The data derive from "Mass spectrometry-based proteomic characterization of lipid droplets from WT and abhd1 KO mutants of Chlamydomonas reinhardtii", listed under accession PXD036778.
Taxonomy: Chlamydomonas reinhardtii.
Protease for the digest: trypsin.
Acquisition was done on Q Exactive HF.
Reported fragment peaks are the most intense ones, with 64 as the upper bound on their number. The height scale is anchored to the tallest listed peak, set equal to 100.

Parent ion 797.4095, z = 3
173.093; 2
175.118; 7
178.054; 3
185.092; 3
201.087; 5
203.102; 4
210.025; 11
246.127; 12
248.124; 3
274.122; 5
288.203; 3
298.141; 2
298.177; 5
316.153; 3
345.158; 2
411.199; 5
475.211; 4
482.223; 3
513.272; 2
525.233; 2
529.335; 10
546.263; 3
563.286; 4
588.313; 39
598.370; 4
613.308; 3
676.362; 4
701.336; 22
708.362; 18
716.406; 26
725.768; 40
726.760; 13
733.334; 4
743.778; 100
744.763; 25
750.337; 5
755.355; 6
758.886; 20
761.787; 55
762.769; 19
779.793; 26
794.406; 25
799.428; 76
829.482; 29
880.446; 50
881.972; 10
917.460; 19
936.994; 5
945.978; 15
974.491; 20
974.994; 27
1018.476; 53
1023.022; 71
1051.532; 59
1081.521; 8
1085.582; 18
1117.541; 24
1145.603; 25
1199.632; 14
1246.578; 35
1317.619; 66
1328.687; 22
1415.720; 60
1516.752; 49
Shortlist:
  TTLDSLTAATSENQQLKGQVER 99%
Molecular formula: C98H168N30O39 | Calculated monoisotopic mass: 2389.2085 Da | Mass error: -0.8 ppm | Explained intensity: 29% | Bonds covered: 12 of 21 | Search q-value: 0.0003 | Measured neutral mass: 2389.207 Da | Stretches of unproven order: L3-S5, T7-A8, N13-Q15, G18-E21
Marked peaks: 175.12: y1; 588.31: y5; 716.41: y6; 829.48: y7; 1199.63: y10; 1328.69: y11; 1415.72: y12; 708.36: y12^2+; 1516.75: y13; 758.89: y13^2+; 794.41: y14^2+; 880.45: y16^2+; 936.99: y17^2+; 203.10: b2; 513.27: y4-H2O; 185.09: b2-H2O; 298.18: b3-H2O